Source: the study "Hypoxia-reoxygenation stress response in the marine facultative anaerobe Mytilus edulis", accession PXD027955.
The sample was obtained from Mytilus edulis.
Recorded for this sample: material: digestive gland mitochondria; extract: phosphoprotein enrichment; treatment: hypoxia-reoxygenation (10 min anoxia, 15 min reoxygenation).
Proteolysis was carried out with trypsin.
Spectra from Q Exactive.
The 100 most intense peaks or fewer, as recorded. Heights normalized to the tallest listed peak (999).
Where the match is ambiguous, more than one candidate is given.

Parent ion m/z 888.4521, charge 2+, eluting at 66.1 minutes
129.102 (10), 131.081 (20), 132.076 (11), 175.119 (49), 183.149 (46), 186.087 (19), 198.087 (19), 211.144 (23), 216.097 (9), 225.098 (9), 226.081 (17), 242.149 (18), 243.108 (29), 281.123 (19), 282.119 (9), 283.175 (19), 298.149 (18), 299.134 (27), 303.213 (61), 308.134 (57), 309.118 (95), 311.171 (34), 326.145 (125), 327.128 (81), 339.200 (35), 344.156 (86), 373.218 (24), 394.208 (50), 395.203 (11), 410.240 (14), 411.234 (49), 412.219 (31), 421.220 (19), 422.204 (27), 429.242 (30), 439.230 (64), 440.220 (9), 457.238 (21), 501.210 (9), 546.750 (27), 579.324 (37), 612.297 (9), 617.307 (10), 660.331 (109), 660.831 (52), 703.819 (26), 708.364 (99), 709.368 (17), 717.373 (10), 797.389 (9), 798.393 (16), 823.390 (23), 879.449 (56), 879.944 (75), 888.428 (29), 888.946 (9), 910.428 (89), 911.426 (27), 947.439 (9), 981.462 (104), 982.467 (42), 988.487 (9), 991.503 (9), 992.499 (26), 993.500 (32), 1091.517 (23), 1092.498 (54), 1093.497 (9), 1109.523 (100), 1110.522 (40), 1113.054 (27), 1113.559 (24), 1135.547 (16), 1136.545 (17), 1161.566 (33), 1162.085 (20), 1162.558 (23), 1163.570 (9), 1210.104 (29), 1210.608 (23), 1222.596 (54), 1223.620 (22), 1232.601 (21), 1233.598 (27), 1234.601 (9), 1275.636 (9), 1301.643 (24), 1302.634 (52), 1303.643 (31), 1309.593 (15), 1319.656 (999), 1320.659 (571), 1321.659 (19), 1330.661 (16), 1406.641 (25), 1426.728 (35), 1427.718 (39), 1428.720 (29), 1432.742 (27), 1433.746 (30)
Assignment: QGGTIPIQASDEFEKR (prob. 0.99)
Modified residues: none
Chemical formula: C76H122N22O27
Calculated mass: 1774.8850 Da
Backbone bonds with an ion: 13 of 15
Neutral mass: 1774.890 Da
Residues whose order the peaks leave open: Q1-G2, F13-E14
What each peak is:
y1 175.119
internal IP-CO 183.149
b2 186.087
internal GGT-H2O 198.087
internal IP 211.144
internal GGT 216.097
b3-H2O 225.098
b3-NH3 226.081
internal IQ 242.149
b3 243.108
y2 303.213
b4-H2O 326.145
b4-NH3 327.128
internal PIQ 339.200
b4 344.156
internal PIQA 410.240
a5 429.242
b5-H2O 439.230
b5 457.238
y9-NH3 2+ 546.750
y4 579.324
internal PIQASD 612.297
y11 2+ 660.331
y11 2+ isotope 660.831
y5 708.364
y5 isotope 709.368
y6 823.390
precursor-H2O 2+ 879.449
precursor-NH3 2+ 879.944
y7 910.428
y7 isotope 911.426
y8 981.462
y8 isotope 982.467
y9-H2O 1091.517
y9-NH3 1092.498
y9-NH3 isotope 1093.497
y9 1109.523
y9 isotope 1110.522
y10 1222.596
y11-H2O 1301.643
y11-NH3 1302.634
y11-NH3 isotope 1303.643
y11 1319.656
y11 isotope 1320.659
y11 2nd isotope 1321.659
y12 1432.742
y12 isotope 1433.746